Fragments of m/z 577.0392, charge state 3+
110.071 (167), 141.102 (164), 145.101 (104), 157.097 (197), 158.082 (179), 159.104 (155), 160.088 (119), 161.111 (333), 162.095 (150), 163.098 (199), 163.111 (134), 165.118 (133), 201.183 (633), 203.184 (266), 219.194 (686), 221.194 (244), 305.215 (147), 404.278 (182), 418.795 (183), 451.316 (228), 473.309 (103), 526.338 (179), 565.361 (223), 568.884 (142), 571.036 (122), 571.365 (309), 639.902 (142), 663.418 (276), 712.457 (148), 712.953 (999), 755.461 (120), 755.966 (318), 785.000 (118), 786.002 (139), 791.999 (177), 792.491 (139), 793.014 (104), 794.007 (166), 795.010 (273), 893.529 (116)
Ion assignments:
- y1, 451.32
- y2, 565.36
- y4, 792.49
- y5, 893.53
- y6++, 663.42
- b1, 404.28
- b2++, 418.80
- b4++, 526.34
- b6++, 639.90
- precursor-H2O+++, 571.04
- precursor-NH3+++, 571.37
- whole tag, 305.22
Proposed peptides:
  [iTRAQ8plex]-VK[iTRAQ8plex]TNLNK[iTRAQ8plex] | high, 99%
Modified residues: an iTRAQ 8-plex tag on the N-terminus, an iTRAQ 8-plex tag on K2 and an iTRAQ 8-plex tag on K7 | Precursor mass error: -3.9 ppm | Matched intensity: 25% | Measured neutral mass: 1728.096 Da | Order not shown by the fragments: none

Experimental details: The sample originates from Phaeodactylum tricornutum. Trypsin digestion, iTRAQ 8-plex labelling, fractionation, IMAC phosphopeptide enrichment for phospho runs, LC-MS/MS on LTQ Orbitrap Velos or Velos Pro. Sample details: material: cells; fraction: fraction 1. Measured on LTQ Orbitrap Velos.